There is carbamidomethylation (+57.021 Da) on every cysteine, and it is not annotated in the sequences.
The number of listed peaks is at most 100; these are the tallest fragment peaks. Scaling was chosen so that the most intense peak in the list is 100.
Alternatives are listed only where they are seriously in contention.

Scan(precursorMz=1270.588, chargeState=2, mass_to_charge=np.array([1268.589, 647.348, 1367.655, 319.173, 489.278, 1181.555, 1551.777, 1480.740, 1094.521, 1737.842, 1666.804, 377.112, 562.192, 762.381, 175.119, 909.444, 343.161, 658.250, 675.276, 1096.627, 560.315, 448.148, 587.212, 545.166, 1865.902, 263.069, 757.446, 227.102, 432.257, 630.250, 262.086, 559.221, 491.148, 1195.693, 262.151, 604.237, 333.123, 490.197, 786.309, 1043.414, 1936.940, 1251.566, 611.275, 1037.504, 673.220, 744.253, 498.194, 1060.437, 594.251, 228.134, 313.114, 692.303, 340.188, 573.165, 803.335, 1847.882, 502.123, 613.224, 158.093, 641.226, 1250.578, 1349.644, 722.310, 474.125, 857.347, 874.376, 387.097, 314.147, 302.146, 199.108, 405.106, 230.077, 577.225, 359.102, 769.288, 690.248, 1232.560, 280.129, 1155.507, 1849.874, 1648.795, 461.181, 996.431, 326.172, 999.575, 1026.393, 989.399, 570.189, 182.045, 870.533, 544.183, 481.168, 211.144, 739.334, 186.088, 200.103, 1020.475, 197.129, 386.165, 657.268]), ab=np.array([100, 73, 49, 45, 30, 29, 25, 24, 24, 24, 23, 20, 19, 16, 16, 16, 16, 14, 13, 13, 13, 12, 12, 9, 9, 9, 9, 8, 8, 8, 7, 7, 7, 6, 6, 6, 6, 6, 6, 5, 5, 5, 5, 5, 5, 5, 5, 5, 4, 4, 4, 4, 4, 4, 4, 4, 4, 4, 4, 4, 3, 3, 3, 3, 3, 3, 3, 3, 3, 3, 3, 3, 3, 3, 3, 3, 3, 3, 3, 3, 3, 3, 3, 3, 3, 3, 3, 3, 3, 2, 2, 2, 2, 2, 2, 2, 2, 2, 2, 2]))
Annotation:
y1-NH3 158.093
y1 175.119
NA internal 186.088
AQ internal 200.103
b2 228.134
ND internal 230.077
M[Oxidation]N internal 262.086
y2 262.151
DM[Oxidation] internal 263.069
y3-NH3 302.146
NAQ internal 314.147
y3 319.173
M[Oxidation]NA internal 333.123
b3 343.161
NDM[Oxidation] internal 377.112
AQAD internal 386.165
y4 432.257
DM[Oxidation]NA internal 448.148
M[Oxidation]NAQ internal 461.181
y5 489.278
b4 490.197
y6 560.315
b5-NH3 587.212
b5 604.237
b6-CH4SO 611.275
y7 647.348
b6-H2O 657.268
b6-NH3 658.250
b6 675.276
b7-CH4SO 739.334
y8 762.381
b7-NH3 786.309
b7 803.335
b8-NH3 857.347
b8 874.376
y9 909.444
b9 989.399
y10-NH3 1020.475
y10 1037.504
b10-NH3 1043.414
b10 1060.437
y11 1094.521
b11-H2O 1155.507
y12 1181.555
y13-H2O 1250.578
y13-NH3 1251.566
y13 1268.589
y14-H2O 1349.644
y14 1367.655
y15 1480.740
y16 1551.777
y17-H2O 1648.795
y17 1666.804
y18 1737.842
y19-H2O 1847.882
y19 1865.902
y20 1936.940
Hits:
#1 INDM[Oxidation]NAQADALVSSGQFDSAGIGSR [0.99]
Calculated monoisotopic mass: 2539.1609 Da
Species: Spodoptera frugiperda
Stretches of unproven order: I1-N2

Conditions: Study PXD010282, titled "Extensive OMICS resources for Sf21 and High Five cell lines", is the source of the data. Organisms in this study: Spodoptera frugiperda and Trichoplusia ni. Conditions of this sample: strain: Sf21; material: cells; extract: tryptic peptides, high pH reversed-phase prefractionated; method: MaxQuant Andromeda peak list, HCD FTMS. Protease used: trypsin. Fragment m/z values are singly charged equivalents where a charge could be assigned, and as recorded otherwise.